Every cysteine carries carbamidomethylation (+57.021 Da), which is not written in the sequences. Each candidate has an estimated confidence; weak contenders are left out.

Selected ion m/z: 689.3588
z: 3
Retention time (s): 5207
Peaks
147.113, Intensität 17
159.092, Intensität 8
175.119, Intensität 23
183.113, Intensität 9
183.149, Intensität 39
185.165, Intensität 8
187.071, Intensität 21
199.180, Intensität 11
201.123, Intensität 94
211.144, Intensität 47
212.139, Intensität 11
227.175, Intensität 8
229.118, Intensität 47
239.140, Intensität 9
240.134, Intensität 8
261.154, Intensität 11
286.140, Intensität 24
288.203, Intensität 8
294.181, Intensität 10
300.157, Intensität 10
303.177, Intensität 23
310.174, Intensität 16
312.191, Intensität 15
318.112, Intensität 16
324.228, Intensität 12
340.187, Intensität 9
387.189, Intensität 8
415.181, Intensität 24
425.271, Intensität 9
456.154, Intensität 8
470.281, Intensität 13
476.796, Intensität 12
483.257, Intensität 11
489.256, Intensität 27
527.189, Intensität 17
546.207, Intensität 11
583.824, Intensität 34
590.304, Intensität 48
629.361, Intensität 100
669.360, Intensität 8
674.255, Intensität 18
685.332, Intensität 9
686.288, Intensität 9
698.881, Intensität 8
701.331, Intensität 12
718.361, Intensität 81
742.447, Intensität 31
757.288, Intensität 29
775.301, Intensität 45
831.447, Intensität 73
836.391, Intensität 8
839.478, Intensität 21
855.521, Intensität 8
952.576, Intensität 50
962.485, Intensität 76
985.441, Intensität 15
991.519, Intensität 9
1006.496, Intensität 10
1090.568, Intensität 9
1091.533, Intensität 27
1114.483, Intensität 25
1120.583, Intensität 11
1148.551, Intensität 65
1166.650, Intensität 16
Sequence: [+42.0106]-M[+15.9949]EHAFTPLEPLLPTGNLK
Confidence: confident, 99%
PTMs: acetylation on the N-terminus and oxidation on M1
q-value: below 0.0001
From protein: Thiamine pyrophosphokinase 1 (Tpk1, Q9R0M5)
Observed mass: 2065.055 Da
Order taken from the database: M1-H3, P7-L8, P13-L17
Peak annotations: y1 at 147.113; internal TPL-H2O at 294.181; internal TPL at 312.191; internal PLL at 324.228; internal PLE at 340.187; internal LLPT at 425.271; b3 at 456.154; y9^2 at 476.796; internal PTGNL at 483.257; b4 at 527.189; y6 at 629.361; b5 at 674.255; y7 at 742.447; b6-H2O at 757.288; b6 at 775.301; y8 at 855.521; y9 at 952.576; b8 at 985.441; b9 at 1114.483

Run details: The origin of the sample is Mus musculus. Sample conditions: strain: C57BL/6; material: jejunum enterocytes. The proteins underwent trypsin digestion. Acquired with HCD fragmentation.